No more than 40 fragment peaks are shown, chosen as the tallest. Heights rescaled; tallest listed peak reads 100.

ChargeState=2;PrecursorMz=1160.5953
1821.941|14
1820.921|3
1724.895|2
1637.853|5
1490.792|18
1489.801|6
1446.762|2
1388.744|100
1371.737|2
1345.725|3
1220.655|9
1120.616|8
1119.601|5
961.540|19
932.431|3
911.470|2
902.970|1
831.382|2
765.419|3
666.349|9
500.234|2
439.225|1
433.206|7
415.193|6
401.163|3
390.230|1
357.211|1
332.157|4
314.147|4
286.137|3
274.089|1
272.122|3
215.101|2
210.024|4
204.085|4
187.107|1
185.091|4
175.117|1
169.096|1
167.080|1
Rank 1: VDGLDPSFTPATGTPVVGGLTYR (99%)
Modifications: none
Chemical formula: C104H162N26O34
Calculated monoisotopic mass: 2319.1747 Da
Error: +0.6 ppm
Explained intensity: 72%
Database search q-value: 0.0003
Protein: Arginase-1 (ARG1, P05089)
Protein positions: 233-255
Organism: Homo sapiens
Measured neutral mass: 2319.176 Da
Interpreted peaks:
ion	m/z
internal PS-H2O	167.08
internal PA	169.10
y1	175.12
internal PS	185.09
a2	187.11
b2	215.10
b3	272.12
internal DGL	286.14
internal PSF-H2O	314.15
internal PSF	332.16
internal DGLD	401.16
internal PSFT	433.21
y3	439.23
b5	500.23
y6	666.35
y7	765.42
b8	831.38
b9	932.43
y9	961.54
y11	1119.60
y12	1220.66
y14	1388.74
y15	1489.80
y18	1820.92

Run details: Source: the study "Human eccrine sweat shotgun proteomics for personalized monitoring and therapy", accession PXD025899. This sample is of Homo sapiens origin. Recorded for this sample: material: eccrine sweat; clinical group: healthy. Protein cleavage by trypsin. MS/MS acquired on Q Exactive Plus. These are deconvoluted peaks, so an ion of higher charge, the precursor included, can appear at its 1+ m/z.